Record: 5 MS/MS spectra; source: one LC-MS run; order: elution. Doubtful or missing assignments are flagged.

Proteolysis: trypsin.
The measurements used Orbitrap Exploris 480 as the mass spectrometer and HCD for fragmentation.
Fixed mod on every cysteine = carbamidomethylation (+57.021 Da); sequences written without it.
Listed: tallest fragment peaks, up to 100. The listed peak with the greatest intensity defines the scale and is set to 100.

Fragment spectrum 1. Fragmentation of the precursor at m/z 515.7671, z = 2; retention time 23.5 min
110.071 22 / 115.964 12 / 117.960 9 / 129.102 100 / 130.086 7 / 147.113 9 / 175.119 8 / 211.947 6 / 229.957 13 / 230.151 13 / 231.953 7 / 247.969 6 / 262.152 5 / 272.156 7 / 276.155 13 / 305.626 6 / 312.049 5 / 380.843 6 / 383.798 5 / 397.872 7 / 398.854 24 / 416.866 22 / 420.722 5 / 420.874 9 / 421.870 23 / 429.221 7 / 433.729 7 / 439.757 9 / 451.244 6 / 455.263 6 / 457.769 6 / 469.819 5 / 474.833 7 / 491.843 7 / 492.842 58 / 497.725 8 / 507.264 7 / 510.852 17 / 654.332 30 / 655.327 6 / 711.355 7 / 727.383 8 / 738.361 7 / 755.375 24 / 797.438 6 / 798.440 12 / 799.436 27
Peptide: no peptide assigned

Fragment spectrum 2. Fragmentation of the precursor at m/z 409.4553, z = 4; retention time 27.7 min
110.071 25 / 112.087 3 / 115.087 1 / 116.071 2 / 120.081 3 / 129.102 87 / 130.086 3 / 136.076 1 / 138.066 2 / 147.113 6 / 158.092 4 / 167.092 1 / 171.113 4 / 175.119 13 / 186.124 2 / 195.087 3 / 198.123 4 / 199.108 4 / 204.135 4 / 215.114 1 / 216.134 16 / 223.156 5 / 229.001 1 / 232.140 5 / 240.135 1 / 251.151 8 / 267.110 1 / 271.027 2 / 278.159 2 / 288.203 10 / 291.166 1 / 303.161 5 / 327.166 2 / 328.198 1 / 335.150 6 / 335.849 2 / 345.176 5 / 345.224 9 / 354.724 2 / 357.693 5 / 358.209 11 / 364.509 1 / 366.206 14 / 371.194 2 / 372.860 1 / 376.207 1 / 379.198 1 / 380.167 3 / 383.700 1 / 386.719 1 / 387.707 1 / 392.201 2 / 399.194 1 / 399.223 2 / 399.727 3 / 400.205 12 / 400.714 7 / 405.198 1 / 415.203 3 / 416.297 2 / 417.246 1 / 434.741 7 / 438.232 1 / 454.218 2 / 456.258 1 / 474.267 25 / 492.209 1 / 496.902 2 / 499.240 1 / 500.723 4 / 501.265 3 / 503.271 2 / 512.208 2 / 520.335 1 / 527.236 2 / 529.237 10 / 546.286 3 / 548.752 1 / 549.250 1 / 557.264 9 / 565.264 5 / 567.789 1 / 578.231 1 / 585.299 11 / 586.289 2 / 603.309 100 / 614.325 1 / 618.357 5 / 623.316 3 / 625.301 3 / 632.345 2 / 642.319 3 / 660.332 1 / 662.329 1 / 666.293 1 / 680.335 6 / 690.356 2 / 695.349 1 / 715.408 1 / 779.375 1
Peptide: KEQDEHALESHRR [highly likely]
Stretches of unproven order: K1-Q3, L8-E9, S10-R12
Assigned peaks: 110.071 -> H immonium; 112.087 -> R-NH3 immonium; 158.092 -> y1-NH3; 175.119 -> y1; 240.135 -> b2-H2O; 278.159 -> y4^2; 335.849 -> y8^3; 358.209 -> a3; 399.223 -> y6^2; 405.198 -> prec-NH3^4; 434.741 -> y7^2; 503.271 -> y8^2; 567.789 -> y9^2; 625.301 -> y10^2; 680.335 -> y11-H2O^2

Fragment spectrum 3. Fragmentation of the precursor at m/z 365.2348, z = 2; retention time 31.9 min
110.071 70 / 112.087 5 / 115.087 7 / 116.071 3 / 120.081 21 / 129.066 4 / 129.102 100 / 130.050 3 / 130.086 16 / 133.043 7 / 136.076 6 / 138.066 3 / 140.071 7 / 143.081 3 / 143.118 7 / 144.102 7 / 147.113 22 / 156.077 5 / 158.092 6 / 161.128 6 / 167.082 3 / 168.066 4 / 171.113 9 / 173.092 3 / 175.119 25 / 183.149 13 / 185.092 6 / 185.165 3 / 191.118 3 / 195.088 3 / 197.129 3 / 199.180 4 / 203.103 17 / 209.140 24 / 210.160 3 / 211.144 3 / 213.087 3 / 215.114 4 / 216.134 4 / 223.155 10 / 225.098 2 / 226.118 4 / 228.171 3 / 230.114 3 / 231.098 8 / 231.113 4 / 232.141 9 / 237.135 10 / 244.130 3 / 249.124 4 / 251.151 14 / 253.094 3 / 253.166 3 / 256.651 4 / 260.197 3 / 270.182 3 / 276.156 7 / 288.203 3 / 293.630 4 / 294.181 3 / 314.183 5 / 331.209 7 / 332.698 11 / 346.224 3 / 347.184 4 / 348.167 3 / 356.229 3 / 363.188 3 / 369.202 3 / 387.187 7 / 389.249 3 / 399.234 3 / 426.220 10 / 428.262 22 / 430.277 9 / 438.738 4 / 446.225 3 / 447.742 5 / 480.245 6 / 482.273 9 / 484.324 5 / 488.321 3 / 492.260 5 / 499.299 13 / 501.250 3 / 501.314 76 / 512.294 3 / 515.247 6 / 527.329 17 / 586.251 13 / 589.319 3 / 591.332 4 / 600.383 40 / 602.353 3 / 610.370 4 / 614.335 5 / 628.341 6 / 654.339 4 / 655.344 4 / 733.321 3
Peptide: unknown

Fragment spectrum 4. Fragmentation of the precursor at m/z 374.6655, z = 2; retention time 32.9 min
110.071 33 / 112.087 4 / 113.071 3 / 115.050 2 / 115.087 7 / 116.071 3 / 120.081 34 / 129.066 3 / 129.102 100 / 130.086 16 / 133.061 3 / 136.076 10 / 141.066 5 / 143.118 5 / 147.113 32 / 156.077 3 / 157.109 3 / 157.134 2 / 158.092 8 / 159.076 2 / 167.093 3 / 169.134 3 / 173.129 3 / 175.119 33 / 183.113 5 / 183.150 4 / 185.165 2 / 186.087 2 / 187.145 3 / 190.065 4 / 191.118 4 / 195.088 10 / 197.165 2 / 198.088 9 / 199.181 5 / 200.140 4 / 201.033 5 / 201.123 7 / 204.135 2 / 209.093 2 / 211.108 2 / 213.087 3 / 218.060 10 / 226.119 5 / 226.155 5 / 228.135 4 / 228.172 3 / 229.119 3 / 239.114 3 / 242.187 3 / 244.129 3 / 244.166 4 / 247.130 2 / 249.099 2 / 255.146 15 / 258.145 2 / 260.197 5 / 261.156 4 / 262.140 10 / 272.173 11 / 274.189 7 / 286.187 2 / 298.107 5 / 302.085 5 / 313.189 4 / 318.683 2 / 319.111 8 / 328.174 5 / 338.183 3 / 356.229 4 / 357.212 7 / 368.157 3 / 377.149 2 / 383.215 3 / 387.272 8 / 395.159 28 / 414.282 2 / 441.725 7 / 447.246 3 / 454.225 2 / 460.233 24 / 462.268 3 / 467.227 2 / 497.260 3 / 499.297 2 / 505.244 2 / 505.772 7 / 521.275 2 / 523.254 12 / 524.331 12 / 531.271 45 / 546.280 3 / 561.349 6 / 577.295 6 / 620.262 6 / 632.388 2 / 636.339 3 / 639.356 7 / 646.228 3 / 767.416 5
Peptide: GCAGMPR [about even]
Assigned peaks: 112.087 -> R-NH3 immonium; 157.109 -> y1-H2O; 158.092 -> y1-NH3; 175.119 -> y1; 190.065 -> a2; 218.060 -> b2; 255.146 -> y2-NH3; 272.173 -> y2; 460.233 -> y4; 531.271 -> y5

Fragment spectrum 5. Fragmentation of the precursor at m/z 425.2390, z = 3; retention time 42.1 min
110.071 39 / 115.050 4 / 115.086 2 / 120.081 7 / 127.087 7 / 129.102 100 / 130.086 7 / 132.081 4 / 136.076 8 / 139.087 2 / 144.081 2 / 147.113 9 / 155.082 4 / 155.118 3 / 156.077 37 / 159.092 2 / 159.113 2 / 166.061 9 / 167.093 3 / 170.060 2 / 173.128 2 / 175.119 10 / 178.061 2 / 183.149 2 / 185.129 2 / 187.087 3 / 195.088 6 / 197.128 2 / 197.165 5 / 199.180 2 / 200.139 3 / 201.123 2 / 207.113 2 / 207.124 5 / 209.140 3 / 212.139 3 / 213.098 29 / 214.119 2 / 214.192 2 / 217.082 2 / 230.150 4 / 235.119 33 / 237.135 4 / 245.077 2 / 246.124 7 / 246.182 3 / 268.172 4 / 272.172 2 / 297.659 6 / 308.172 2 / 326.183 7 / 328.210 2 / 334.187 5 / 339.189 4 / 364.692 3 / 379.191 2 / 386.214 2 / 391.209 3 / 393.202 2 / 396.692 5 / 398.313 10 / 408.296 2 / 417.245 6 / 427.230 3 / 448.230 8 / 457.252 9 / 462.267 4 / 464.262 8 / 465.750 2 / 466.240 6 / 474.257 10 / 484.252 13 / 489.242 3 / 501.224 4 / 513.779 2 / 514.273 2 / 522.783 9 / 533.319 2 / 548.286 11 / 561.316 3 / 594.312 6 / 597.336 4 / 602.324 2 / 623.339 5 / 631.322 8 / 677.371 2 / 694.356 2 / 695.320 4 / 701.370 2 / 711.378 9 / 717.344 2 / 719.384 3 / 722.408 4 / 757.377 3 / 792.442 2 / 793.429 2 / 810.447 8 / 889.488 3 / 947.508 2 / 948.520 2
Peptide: no peptide assigned